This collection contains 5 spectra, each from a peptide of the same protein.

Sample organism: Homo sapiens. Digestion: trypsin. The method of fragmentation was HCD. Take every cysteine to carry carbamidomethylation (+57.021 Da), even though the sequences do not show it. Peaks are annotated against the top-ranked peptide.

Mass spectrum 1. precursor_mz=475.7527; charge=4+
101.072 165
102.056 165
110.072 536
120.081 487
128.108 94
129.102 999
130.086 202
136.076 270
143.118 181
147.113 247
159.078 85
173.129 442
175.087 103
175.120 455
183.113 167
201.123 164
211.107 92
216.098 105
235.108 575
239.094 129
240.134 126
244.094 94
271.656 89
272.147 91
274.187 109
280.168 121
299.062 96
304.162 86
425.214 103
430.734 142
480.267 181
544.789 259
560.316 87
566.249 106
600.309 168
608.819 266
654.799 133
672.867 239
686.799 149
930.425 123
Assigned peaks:
y1	175.120
y2	304.162
y4²⁺	280.168
y7²⁺	430.734
y8²⁺	480.267
y9²⁺	544.789
y10²⁺	608.819
y11²⁺	672.867
y4-NH3²⁺	271.656
y10-NH3²⁺	600.309
b2-NH3	211.107
immonium Q	101.072
immonium E	102.056
Best match: LNEAQKQEVVSDRVER - almost certain

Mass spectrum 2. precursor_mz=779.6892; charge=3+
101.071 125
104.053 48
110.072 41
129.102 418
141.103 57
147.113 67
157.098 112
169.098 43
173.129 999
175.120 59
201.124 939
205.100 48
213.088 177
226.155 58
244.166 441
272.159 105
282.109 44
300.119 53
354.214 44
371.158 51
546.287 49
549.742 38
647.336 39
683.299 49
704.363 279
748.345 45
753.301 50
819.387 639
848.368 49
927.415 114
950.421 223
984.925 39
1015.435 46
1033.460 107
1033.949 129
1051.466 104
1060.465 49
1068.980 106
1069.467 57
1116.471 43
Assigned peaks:
y1	147.113
y2	244.166
y5	546.287
y6	647.336
y7	704.363
y8	819.387
y9	950.421
y10	1051.466
y16²⁺	848.368
y18²⁺	927.415
y19²⁺	984.925
y20²⁺	1033.460
y21²⁺	1068.980
b2	201.124
b3	272.159
y1-H2O	129.102
y2-H2O	226.155
y3-H2O	354.214
y21-NH3²⁺	1060.465
a2	173.129
internal AP-CO	141.103
internal AP	169.098
internal PD	213.088
internal PDS-H2O	282.109
internal PDS	300.119
internal APDS	371.158
immonium Q	101.071
immonium M	104.053
Best match: TVAPDSASNKEDATMN(deam)GTSSQPK - almost certain

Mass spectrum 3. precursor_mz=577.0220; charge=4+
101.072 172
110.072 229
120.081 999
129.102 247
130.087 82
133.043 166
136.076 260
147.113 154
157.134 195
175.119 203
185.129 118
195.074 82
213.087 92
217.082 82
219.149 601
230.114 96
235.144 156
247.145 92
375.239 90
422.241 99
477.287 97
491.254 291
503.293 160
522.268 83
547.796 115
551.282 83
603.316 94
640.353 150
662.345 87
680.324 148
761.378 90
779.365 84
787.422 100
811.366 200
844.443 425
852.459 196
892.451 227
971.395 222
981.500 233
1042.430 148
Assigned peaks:
y1	175.119
y3	375.239
y4	503.293
y5	640.353
y6	787.422
y7	844.443
y8	981.500
y8²⁺	491.254
y9²⁺	547.796
y11²⁺	662.345
b2	247.145
y10-NH3²⁺	603.316
a2	219.149
internal TD	217.082
internal TQ	230.114
immonium Q	101.072
immonium H	110.072
immonium F	120.081
Best match: FVQETDDM(ox)TQLHGFHQSLR - almost certain

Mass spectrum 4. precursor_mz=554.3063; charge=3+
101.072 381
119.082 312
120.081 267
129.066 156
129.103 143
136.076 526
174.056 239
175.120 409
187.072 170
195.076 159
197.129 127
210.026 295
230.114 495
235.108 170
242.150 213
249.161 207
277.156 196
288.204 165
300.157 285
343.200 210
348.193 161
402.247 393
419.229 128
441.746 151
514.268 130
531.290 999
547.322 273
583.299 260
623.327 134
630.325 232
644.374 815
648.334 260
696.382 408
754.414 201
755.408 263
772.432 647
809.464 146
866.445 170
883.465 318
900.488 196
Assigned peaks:
y1	175.120
y2	288.204
y3	402.247
y4	531.290
y5	644.374
y6	772.432
y7	900.488
b2	230.114
b3	343.200
b6	648.334
y4-NH3	514.268
y6-NH3	755.408
y7-NH3	883.465
y7-H2O²⁺	441.746
b6-H2O	630.325
internal YA	235.108
internal QL	242.150
internal LY-CO	249.161
internal LY	277.156
internal LYA	348.193
internal LYAA	419.229
immonium Q	101.072
immonium Y	136.076
Best match: TQLYAALQQIENLR - almost certain

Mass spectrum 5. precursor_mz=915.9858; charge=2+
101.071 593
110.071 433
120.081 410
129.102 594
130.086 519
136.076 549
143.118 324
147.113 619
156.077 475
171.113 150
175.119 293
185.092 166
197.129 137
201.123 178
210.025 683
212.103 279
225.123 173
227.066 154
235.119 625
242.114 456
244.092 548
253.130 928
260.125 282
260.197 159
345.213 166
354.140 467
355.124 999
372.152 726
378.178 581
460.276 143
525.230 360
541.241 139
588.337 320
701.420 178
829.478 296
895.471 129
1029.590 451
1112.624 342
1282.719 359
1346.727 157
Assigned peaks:
y1	147.113
y2	260.197
y4	460.276
y5	588.337
y6	701.420
y7	829.478
y9	1029.590
y12	1346.727
b2	244.092
b3	372.152
y1-H2O	129.102
y1-NH3	130.086
b2-NH3	227.066
b3-H2O	354.140
b3-NH3	355.124
b5-NH3	525.230
a1	101.071
internal LG-CO	143.118
internal LG	171.113
internal SL	201.123
Best match: QDQLGLM(ox)SLQLQEALK - almost certain

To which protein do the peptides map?
Centrosomal protein of 128 kDa (CEP128, Q6ZU80).

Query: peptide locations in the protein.
FVQETDDMTQLHGFHQSLR (151-169), LNEAQKQEVVSDRVER (207-222), QDQLGLMSLQLQEALK (242-257), TQLYAALQQIENLR (530-543), TVAPDSASNKEDATMNGTSSQPK (1066-1088).

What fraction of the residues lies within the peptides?
Sequence coverage is 8% (88 of 1094 residues).